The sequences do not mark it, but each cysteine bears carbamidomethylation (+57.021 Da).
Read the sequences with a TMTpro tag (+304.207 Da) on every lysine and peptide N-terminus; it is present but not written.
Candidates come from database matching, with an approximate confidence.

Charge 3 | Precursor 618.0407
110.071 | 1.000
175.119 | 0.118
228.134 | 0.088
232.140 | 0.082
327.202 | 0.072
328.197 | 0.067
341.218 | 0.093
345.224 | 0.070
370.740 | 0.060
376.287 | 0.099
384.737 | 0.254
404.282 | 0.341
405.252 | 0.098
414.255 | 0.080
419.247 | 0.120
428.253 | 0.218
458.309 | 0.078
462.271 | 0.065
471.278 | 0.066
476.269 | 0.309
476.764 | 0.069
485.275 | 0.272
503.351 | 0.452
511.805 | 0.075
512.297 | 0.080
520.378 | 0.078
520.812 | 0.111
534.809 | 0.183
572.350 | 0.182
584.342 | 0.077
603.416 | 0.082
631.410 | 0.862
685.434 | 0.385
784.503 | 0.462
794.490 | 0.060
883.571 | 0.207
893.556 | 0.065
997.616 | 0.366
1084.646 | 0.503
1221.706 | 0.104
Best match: VVQHSNVVINLIGR (confidence 99%)
Modifications: only the fixed ones | Molecular formula: C76[13C]7H143N23[15N]2O22 | Matched intensity: 90% | Backbone bonds with an ion: 13 of 13 | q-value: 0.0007 | Organism: Homo sapiens
Assigned peaks: 110.071 (Imm-H), 631.410 (b3+), 1084.646 (y10+), 784.503 (y7+), 503.351 (b2+), 685.434 (y6+), 997.616 (y9+), 404.282 (b1+), 476.269 (b6-H2O++), 485.275 (b6++), 384.737 (b4++), 428.253 (b5++), 883.571 (y8+), 534.809 (b7++), 572.350 (y5+), 419.247 (b5-H2O++), 175.119 (y1+), 1221.706 (y11+), 376.287 (a1+), 341.218 (internal-INL), 228.134 (internal-VQ), 232.140 (y2+), 603.416 (a3+), 458.309 (y4+), 584.342 (b8++), 327.202 (internal-VIN), 345.224 (y3+), 476.764 (b6-NH3++), 328.197 (y3-NH3+)

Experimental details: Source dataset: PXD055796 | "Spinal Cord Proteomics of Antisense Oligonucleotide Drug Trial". Sample species: Homo sapiens. Sample conditions: run type: fraction series; material: spinal cord tissue; extract: high-pH reversed-phase peptide fraction; fraction: 23. Enzymatic digestion was performed using trypsin. Setup: Orbitrap Astral, HCD.